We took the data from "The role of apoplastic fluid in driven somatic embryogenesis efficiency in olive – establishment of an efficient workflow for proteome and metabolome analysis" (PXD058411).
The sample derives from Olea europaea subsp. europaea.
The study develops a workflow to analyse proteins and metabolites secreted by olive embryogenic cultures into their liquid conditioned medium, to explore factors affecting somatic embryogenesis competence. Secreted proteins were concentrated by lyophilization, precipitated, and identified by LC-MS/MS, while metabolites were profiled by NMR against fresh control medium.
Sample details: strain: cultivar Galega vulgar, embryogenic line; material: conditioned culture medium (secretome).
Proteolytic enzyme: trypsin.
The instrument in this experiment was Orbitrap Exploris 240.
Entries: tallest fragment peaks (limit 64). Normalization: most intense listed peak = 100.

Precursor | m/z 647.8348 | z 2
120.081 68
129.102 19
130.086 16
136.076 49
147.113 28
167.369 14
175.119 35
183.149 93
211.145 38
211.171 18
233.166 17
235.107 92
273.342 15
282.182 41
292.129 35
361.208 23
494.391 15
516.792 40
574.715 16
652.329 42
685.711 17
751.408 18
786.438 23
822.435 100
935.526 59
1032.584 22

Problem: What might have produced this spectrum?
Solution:
- DFPLAVYQVDK - 0.99

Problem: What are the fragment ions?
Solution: imm. F at 120.081 | y(1)-H2O at 129.102 | y(1)-NH3 at 130.086 | imm. Y at 136.076 | y(1) at 147.113 | int. PL-CO at 183.149 | int. PL at 211.145 | a(2) at 235.107 | int. PLA at 282.182 | int. YQ at 292.129 | y(3) at 361.208 | y(9)(2+) at 516.792 | y(5) at 652.329 | y(6) at 751.408 | y(7) at 822.435 | y(8) at 935.526 | y(9) at 1032.584

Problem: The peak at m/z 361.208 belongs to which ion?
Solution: The ion at m/z 361.208 is y(3), corresponding to the last 3 residues (VDK), charge 1+.